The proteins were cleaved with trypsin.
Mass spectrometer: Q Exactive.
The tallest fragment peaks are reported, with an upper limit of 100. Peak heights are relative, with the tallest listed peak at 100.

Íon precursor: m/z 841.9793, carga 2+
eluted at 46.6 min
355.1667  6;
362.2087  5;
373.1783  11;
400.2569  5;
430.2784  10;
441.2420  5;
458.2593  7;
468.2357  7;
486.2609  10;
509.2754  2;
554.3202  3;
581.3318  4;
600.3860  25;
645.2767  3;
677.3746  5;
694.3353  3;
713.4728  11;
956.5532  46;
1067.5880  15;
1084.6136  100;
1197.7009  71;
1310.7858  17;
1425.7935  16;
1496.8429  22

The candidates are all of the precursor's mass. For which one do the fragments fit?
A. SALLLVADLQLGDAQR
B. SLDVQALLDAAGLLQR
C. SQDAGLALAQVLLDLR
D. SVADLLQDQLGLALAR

SVADLLQDQLGLALAR, option D.

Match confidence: near certain
Ions assigned:
355.1667,b4-H2O
373.1783,b4
430.2784,y4
486.2609,b5
581.3318,b6-H2O
600.3860,y6
713.4728,y7
956.5532,y9
1067.5880,y10-NH3
1084.6136,y10
1197.7009,y11
1310.7858,y12
1425.7935,y13
1496.8429,y14